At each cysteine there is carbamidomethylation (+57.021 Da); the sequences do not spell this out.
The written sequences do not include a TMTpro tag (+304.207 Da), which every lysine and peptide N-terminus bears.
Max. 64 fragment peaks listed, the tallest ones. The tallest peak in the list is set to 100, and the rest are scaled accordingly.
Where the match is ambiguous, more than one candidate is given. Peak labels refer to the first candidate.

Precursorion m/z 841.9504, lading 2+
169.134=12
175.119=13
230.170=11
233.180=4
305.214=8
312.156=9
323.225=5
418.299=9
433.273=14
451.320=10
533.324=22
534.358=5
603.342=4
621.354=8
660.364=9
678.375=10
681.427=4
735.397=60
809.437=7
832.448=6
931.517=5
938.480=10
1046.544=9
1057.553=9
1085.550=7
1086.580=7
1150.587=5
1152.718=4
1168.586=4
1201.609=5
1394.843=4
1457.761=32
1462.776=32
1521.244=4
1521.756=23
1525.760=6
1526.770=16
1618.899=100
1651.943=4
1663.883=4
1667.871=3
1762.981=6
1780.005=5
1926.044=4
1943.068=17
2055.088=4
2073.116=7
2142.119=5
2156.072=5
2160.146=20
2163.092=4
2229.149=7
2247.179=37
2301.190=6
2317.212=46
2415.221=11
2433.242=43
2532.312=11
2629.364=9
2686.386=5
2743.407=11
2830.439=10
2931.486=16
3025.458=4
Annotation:
ion	m/z
cleaved tag	305.214
b(1)	418.299
y(1)	451.320
b(2)	533.324
y(2)-CH4SO	534.358
y(3)-CH4SO	681.427
b(4)	809.437
b(5)	938.480
a(6)	1057.553
b(6)	1085.550
y(6)-CH4SO	1086.580
y(6)	1150.587
b(7)-CH4SO	1168.586
y(7)-CH4SO	1201.609
Hits:
#1 LDFEEFM[+15.9949]K: probable, 90%
Modified residues: oxidation on M7
Chemical formula: C65[13C]14H121N11[15N]4O22S
Calculated mass: 1681.8882 Da
Precursor error: -1.2 ppm
Explained intensity: 14%
Cleavages seen: 6 of 7
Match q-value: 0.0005
Protein: Mitochondrial adenyl nucleotide antiporter SLC25A24 (SLC25A24, Q6NUK1)
Residues: 75-82
Taxon: Homo sapiens
Order taken from the database: F3-E4

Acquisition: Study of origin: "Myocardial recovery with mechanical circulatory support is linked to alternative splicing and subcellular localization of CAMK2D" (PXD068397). Organism(s): Homo sapiens. Digestion: trypsin. What were the spectra measured on? Q Exactive HF-X. The peak lists were processed by MaxQuant, which moves fragments of known charge to their 1+ m/z.